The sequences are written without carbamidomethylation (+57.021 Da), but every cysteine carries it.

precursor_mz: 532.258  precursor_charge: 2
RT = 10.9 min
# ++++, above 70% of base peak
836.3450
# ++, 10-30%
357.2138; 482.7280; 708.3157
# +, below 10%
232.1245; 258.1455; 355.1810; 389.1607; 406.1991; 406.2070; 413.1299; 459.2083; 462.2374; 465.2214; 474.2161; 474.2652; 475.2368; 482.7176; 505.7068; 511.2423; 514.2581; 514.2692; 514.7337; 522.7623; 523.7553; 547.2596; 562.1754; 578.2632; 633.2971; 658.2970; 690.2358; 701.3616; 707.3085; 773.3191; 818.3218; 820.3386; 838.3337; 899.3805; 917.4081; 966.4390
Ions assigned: {"y2-NH3": 258.1455, "b3": 357.2138, "y3": 406.2070, "b8++": 459.2083, "y8-NH3++": 474.2161, "y8++": 482.7280, "parent-NH3++": 523.7553, "y5": 578.2632, "b6": 658.2970, "y6": 707.3085, "y7-H2O": 818.3218, "y7": 836.3450, "b8-H2O": 899.3805, "b8": 917.4081}
What it could be:
  VKEEGDMQK, 99%
Chemical formula: C43H74N12O17S; Share of listed intensity explained: 53%; Cleavages seen: 6 of 8; Protein match: Exosome complex component Rrp4 (rrp4, A0ABY6HS72); Protein positions: 123-131; Organism: Candidatus Lokiarchaeum

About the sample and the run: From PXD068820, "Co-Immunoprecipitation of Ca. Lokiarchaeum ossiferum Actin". The sample derives from Candidatus Lokiarchaeum ossiferum. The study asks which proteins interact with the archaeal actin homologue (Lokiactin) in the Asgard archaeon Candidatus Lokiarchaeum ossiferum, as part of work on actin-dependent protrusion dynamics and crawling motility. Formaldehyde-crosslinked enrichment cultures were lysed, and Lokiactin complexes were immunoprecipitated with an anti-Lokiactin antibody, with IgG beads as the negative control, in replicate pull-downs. Sample details: material: formaldehyde-crosslinked cell lysate; treatment: anti-Lokiactin antibody pull-down; extract: immunoprecipitation, on-bead digest. The protein sample was treated with trypsin for digestion. Instrument for these spectra: timsTOF HT.